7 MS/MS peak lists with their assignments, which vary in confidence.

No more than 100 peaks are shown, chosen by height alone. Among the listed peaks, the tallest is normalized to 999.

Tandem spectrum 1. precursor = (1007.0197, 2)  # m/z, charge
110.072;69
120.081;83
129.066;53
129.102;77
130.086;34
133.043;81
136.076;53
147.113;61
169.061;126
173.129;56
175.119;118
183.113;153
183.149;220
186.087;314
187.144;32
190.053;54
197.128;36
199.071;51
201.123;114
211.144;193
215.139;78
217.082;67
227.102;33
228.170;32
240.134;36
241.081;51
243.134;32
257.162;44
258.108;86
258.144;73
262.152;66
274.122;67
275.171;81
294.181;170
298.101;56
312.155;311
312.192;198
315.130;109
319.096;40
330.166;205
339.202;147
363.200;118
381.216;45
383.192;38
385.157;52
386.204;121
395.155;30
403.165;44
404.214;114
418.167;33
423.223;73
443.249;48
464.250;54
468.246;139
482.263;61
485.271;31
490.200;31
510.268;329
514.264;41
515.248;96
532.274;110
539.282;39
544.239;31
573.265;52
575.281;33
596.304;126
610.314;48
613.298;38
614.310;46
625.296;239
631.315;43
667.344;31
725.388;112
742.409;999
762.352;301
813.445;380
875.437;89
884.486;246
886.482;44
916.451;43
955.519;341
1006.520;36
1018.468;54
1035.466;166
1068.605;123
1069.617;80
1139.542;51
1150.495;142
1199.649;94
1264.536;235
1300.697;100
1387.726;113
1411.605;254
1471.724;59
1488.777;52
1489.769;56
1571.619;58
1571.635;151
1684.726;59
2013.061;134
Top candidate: GQEPLTSTMLAAAPLQEQK
Conf.: high, 99%
Formula: C86H145N23O30S
Calculated monoisotopic mass: 2012.0248 Da
Precursor mass error: +0.0 ppm
Observed mass: 2012.025 Da
Marked peaks: y1-H2O = 129.10, y1-NH3 = 130.09, y1 = 147.11, b2-NH3 = 169.06, b2 = 186.09, internal-AAP = 240.13, y2-H2O = 257.16, y2-NH3 = 258.14, y2 = 275.17, internal-PLT-H2O = 294.18, b3-NH3 = 298.10, internal-PLT = 312.19, b3 = 315.13, internal-PLQ = 339.20, y3-H2O = 386.20, b4-NH3 = 395.16, y3 = 404.21, internal-QEPL = 468.25, y4-H2O = 514.26, y4-NH3 = 515.25, y4 = 532.27, internal-PLQEQ = 596.30, internal-PLTSTM = 631.32, y6-NH3 = 725.39, y6 = 742.41, y7 = 813.45, y8 = 884.49, y9 = 955.52, y10 = 1068.61, y10 M+1 = 1069.62, y11 = 1199.65, y12 = 1300.70, y13 = 1387.73, y14 = 1488.78, y14 M+1 = 1489.77

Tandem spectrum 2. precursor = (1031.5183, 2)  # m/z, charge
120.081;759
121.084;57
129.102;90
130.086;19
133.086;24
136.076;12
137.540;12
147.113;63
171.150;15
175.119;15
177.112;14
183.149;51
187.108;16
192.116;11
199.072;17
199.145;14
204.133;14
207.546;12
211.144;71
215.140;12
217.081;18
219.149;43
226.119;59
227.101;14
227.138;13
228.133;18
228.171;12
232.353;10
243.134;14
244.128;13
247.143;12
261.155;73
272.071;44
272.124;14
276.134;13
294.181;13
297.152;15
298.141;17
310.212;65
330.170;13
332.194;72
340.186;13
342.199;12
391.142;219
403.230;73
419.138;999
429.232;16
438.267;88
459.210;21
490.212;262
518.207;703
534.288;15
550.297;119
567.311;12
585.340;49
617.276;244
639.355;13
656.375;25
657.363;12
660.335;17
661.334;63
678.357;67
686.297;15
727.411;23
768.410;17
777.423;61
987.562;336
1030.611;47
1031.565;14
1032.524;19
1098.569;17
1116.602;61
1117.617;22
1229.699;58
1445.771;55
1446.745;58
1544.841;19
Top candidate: C[+39.9949]GAFVVSELEPIVQFAANK
Conf.: medium, 70%
Observed mass: 2061.022 Da
Marked peaks: imm F = 120.08, imm F M+1 = 121.08, y1-H2O = 129.10, y1-NH3 = 130.09, y1 = 147.11, internal-VV-CO = 171.15, internal-PI-CO = 183.15, internal-VS = 187.11, internal-SE-H2O = 199.07, internal-VV = 199.15, internal-PI = 211.14, internal-EL-CO = 215.14, internal-SE = 217.08, internal-FV-CO = 219.15, internal-EP = 227.10, internal-VQ = 228.13, internal-EL = 243.13, y2-NH3 = 244.13, internal-FV = 247.14, y2 = 261.16, b3 = 272.07, internal-QF = 276.13, internal-PIV = 310.21, y3 = 332.19, internal-LEP = 340.19, a4 = 391.14, y4 = 403.23, b4 = 419.14, internal-VSEL = 429.23, internal-SELE = 459.21, a5 = 490.21, b5 = 518.21, y5 = 550.30, internal-PIVQF = 585.34, b6 = 617.28, internal-PIVQFA = 656.38, y6-NH3 = 661.33, y6 = 678.36, b7-H2O = 686.30, y7 = 777.42, y9 = 987.56, y10 = 1116.60, y11 = 1229.70, y13 = 1445.77, y14 = 1544.84

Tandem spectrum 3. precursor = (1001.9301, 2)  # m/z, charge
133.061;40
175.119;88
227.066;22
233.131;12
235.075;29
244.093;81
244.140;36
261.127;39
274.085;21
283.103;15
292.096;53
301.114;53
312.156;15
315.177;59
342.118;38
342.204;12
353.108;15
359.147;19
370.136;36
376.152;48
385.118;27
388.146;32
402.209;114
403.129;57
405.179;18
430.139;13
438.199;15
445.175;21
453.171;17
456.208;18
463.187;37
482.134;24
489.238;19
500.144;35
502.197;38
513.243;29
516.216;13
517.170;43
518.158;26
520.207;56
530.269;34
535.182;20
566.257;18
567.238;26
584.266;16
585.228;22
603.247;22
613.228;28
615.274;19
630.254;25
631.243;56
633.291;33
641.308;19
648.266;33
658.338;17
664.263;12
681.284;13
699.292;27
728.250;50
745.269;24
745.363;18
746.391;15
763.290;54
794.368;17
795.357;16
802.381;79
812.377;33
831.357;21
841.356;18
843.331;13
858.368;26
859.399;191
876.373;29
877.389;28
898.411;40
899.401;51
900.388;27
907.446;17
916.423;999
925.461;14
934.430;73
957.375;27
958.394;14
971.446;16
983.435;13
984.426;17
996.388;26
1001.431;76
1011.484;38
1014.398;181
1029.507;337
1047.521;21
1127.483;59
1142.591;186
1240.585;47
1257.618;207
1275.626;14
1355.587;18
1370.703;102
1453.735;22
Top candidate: DQGSM[+15.9949]LDLIGGGSQQSAS[+79.9663]R
Conf.: high, 98%
Formula: C75H128N25O35PS
Calculated monoisotopic mass: 2001.8463 Da
Precursor mass error: -0.3 ppm
Observed mass: 2001.846 Da
Marked peaks: y1 = 175.12, b2-NH3 = 227.07, internal-M[+15.9949]L-CO = 233.13, internal-SM[+15.9949] = 235.08, b2 = 244.09, y2-H3PO4 = 244.14, internal-M[+15.9949]L = 261.13, internal-GSM[+15.9949]-H2O = 274.09, b3-H2O = 283.10, internal-GSM[+15.9949] = 292.10, b3 = 301.11, y3-H3PO4 = 315.18, y2 = 342.12, internal-LDL = 342.20, b4-H2O = 370.14, internal-M[+15.9949]LD = 376.15, b4 = 388.15, y4-H3PO4 = 402.21, internal-GSM[+15.9949]L = 405.18, internal-SM[+15.9949]LD = 463.19, internal-M[+15.9949]LDL = 489.24, b5-H2O = 517.17, b5-NH3 = 518.16, y5-H3PO4 = 530.27, b5 = 535.18, b6-CH4SO = 584.27, b6-H2O = 630.25, b6-NH3 = 631.24, b6 = 648.27, b7-CH4SO = 699.29, y7-H3PO4 = 745.36, b7 = 763.29, y8-H3PO4 = 802.38, b8-CH4SO = 812.38, y7 = 843.33, b8-H2O = 858.37, y9-H3PO4 = 859.40, b8 = 876.37, y10-H3PO4 = 916.42, b9-CH4SO = 925.46, y9 = 957.38, b9-H2O = 971.45, y10-H2O = 996.39, y10 = 1014.40, y11-H3PO4 = 1029.51, y11 = 1127.48, y12-H3PO4 = 1142.59, y13-H3PO4 = 1257.62, y13 = 1355.59, y14-H3PO4 = 1370.70

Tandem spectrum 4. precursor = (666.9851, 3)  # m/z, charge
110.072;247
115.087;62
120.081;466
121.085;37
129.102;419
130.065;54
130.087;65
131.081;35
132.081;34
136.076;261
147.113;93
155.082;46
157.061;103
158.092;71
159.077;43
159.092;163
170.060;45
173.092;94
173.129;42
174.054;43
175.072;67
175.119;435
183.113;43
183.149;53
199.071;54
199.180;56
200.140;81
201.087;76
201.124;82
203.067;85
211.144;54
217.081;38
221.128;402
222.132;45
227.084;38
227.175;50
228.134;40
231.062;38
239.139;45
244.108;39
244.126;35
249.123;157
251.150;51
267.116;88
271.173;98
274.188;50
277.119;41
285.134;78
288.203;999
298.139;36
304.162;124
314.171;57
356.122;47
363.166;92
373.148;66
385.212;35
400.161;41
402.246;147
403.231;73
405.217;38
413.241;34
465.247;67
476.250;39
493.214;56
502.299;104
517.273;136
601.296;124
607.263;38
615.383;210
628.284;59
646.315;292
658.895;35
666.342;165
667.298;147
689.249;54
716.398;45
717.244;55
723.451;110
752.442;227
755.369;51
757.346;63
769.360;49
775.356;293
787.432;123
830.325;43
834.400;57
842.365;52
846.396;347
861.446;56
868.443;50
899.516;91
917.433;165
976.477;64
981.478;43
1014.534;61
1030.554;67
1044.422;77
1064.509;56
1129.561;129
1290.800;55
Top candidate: TFNIKN[+0.9840]DFTAAEEDQVR
Conf.: fairly high, 90%
Formula: C86H131N23O32
Calculated monoisotopic mass: 1997.9330 Da
Precursor mass error: +0.2 ppm
Observed mass: 1997.933 Da
Marked peaks: imm F = 120.08, imm F M+1 = 121.09, y1-NH3 = 158.09, y1 = 175.12, a2 = 221.13, a2 M+1 = 222.13, b2 = 249.12, y2 = 274.19, b3 = 363.17, y3 = 402.25, b4 = 476.25, y4 = 517.27, y5 = 646.32, y6-H2O = 757.35, y6 = 775.36, b7 = 834.40, y7 = 846.40, y8 = 917.43, b9-H2O = 1064.51

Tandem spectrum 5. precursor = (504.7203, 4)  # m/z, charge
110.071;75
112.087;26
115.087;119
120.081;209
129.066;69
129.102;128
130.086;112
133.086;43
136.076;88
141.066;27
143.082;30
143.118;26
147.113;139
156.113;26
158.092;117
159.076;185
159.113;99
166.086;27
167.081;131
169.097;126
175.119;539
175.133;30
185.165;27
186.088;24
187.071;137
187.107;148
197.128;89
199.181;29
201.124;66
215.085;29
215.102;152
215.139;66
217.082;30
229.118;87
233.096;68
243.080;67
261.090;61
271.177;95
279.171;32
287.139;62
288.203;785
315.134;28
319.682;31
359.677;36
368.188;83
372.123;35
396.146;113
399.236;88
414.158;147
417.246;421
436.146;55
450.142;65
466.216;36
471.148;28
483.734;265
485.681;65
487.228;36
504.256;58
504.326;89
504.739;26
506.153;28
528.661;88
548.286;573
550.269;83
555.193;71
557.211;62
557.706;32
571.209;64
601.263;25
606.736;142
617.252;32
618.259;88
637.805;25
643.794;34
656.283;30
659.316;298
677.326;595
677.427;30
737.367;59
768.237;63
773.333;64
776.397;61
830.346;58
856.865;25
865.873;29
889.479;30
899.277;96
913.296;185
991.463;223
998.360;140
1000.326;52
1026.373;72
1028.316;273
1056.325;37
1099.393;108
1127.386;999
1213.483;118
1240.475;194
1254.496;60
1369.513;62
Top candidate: VDAADEEMVELVEMEIR, carrying a calcium ion in place of two protons (+37.947 Da) at an undetermined site
Conf.: fairly high, 90%
Observed mass: 2014.852 Da
Marked peaks: imm R-NH3 = 112.09, internal-AA-CO = 115.09, internal-AA = 143.08, y1-NH3 = 158.09, internal-DA-CO = 159.08, y1 = 175.12, internal-DA = 187.07, a2 = 187.11, internal-VE-CO = 201.12, b2 = 215.10, internal-VE = 229.12, internal-EM-CO = 233.10, internal-EM-H2O = 243.08, internal-EM = 261.09, y2-NH3 = 271.18, y2 = 288.20, y3-H2O = 399.24, y3 = 417.25, y4 = 548.29, y5-H2O = 659.32, y5 = 677.33, b7 = 768.24, y6 = 776.40, y13^2 = 830.35, y14-H2O^2 = 856.87, y14^2 = 865.87, y7 = 889.48, b8 = 899.28, a10 = 1099.39, b10 = 1127.39, b11 = 1240.48

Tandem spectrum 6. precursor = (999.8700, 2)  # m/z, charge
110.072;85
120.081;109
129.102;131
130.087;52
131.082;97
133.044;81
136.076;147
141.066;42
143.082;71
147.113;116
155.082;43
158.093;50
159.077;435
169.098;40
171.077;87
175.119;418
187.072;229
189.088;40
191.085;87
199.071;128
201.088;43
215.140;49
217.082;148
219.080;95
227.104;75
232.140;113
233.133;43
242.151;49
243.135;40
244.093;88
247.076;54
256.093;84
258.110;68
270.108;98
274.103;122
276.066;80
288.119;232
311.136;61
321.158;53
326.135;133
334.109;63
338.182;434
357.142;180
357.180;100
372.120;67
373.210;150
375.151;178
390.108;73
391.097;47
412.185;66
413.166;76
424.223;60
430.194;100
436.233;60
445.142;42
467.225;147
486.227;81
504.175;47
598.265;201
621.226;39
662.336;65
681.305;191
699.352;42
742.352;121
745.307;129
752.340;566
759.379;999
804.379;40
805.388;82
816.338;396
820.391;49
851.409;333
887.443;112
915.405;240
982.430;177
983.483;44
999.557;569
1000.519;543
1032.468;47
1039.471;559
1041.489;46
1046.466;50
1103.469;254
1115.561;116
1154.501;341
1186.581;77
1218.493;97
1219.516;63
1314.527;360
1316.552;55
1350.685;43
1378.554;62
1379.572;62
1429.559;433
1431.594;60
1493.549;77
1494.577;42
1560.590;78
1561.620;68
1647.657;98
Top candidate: TGESMDC[+57.0215]DGMVAM[+15.9949]MEYR
Conf.: high, 98%
Formula: C77H123N21O31S5
Calculated monoisotopic mass: 1997.7297 Da
Precursor mass error: -2.1 ppm
Observed mass: 1997.725 Da
Marked peaks: a2 = 131.08, imm C(cam) = 133.04, imm Y = 136.08, b2-H2O = 141.07, y1-NH3 = 158.09, b2 = 159.08, y1 = 175.12, internal-GES-H2O = 256.09, b3-H2O = 270.11, internal-GES = 274.10, b3 = 288.12, y2-NH3 = 321.16, internal-SMD = 334.11, y2 = 338.18, b4-H2O = 357.14, b4 = 375.15, y3 = 467.23, y4 = 598.27, y5-CH4SO = 681.31, y5 = 745.31, y6-CH4SO = 752.34, y6 = 816.34, y7-CH4SO = 851.41, y7 = 915.41, y9-CH4SO = 1039.47, y9 = 1103.47, y10-CH4SO = 1154.50, y10 = 1218.49, y11-CH4SO = 1314.53, y12-CH4SO = 1429.56, y12 = 1493.55, y13-CH4SO = 1560.59

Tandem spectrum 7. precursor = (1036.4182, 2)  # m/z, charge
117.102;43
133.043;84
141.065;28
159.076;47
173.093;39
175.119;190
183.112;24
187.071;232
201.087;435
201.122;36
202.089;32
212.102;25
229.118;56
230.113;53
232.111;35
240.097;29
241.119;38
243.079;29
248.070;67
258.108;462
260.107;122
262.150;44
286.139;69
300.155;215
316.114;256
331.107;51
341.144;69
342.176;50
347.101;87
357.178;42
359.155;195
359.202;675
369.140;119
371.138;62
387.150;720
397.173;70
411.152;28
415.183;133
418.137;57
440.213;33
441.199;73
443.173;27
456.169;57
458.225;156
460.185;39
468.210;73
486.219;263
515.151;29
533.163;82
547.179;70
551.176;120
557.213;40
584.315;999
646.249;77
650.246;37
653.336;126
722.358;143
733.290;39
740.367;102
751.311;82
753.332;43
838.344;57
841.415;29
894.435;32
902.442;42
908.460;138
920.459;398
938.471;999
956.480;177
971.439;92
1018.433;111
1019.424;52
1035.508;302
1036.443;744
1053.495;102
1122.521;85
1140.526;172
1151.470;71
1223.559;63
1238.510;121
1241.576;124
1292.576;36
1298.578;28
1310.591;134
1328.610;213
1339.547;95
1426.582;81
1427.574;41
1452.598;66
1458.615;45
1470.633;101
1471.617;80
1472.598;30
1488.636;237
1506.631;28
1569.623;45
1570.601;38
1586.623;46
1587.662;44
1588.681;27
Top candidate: ADAEVC[+57.0215]STSDPTSS[+79.9663]PQPSR
Conf.: high, 99%
Formula: C78H127N24O38PS
Calculated monoisotopic mass: 2070.8201 Da
Precursor mass error: +0.8 ppm
Observed mass: 2070.822 Da
Marked peaks: imm C(cam) = 133.04, a2 = 159.08, internal-AE-CO = 173.09, y1 = 175.12, b2 = 187.07, internal-AE = 201.09, internal-EV-CO = 201.12, internal-AE M+1 = 202.09, internal-EV = 229.12, a3 = 230.11, internal-VC[+57.0215]-CO = 232.11, b3-H2O = 240.10, internal-C[+57.0215]S = 248.07, b3 = 258.11, internal-VC[+57.0215] = 260.11, y2 = 262.15, internal-PTS = 286.14, internal-AEV = 300.16, internal-DAE = 316.11, y3-NH3 = 342.18, a4 = 359.16, y3 = 359.20, b4-H2O = 369.14, b4 = 387.15, internal-DAEV = 415.18, a5 = 458.23, internal-AEVC[+57.0215] = 460.19, b5-H2O = 468.21, b5 = 486.22, y5 = 584.32, b6 = 646.25, y6-H3PO4 = 653.34, b7 = 733.29, y7-H3PO4 = 740.37, y6 = 751.31, y7 = 838.34, y8-H3PO4 = 841.42, y9-H3PO4 = 938.47, y9-H2O = 1018.43, y9-NH3 = 1019.42, y10-H3PO4 = 1053.50, y11-H3PO4 = 1140.53, y10 = 1151.47, y11 = 1238.51, y12-H3PO4 = 1241.58, y13-H3PO4 = 1328.61, y12 = 1339.55, y13 = 1426.58, y13 M+1 = 1427.57, y14-H3PO4 = 1488.64, y14 = 1586.62

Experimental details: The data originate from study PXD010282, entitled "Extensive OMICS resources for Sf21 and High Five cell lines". Species listed for the study: Spodoptera frugiperda and Trichoplusia ni. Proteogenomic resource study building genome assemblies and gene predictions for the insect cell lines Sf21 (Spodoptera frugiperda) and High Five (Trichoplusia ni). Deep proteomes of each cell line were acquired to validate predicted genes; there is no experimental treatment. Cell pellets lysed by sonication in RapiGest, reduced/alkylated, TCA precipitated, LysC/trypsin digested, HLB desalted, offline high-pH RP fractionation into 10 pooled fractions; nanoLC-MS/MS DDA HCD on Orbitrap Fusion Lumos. Protease: trypsin. Fragments with a clear isotope pattern were recalculated as singly charged ions.